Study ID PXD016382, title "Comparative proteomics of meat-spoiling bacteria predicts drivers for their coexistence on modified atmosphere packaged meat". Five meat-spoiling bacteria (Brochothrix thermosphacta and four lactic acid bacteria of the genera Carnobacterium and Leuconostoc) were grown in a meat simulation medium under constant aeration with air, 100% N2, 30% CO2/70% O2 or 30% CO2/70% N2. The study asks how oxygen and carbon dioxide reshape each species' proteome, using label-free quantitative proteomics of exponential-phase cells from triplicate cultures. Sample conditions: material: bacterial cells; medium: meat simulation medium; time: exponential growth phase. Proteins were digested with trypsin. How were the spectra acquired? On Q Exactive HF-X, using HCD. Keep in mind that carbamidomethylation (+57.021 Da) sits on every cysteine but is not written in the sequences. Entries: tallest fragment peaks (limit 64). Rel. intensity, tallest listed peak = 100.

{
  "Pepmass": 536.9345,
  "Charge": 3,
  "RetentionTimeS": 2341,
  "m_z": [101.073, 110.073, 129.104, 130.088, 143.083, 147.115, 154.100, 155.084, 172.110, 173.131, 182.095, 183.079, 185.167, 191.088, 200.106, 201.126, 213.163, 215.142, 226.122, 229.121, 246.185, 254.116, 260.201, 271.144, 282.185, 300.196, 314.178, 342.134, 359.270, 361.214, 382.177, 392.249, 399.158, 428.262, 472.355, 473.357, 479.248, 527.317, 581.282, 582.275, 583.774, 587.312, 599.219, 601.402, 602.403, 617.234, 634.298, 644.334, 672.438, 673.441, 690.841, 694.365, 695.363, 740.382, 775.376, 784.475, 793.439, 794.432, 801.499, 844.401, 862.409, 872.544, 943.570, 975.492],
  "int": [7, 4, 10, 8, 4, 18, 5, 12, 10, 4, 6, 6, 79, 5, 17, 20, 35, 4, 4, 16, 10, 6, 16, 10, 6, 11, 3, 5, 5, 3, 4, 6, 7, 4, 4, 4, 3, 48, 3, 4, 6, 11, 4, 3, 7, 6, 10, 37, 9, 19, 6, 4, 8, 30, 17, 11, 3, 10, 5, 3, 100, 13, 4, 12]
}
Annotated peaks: {"y(6)+": 740.382, "y(10)++": 583.774, "y(11)++ +T": 634.298, "y(12)++ +I": 690.841, "b(2)+ +VE": 229.121, "a(2)+": 201.126, "imm(H)": 110.073}
Match: VEITSDSHPFYTGR (probable, 90%)
Bond coverage: 4 of 13
Precursor neutral mass: 1607.782 Da
Stretches of unproven order: V1-E2, S5-H8, P9-R14
Likely interfering peptide: QAAQAELVLK [z=2] - y(1)+ 147.115, b(2)+ 200.106, y(2)+ 260.201, b(3)+ 271.144, y(3)+ 359.270, y(4)+ 472.355, y(5)+ 601.402, y(6)+ 672.438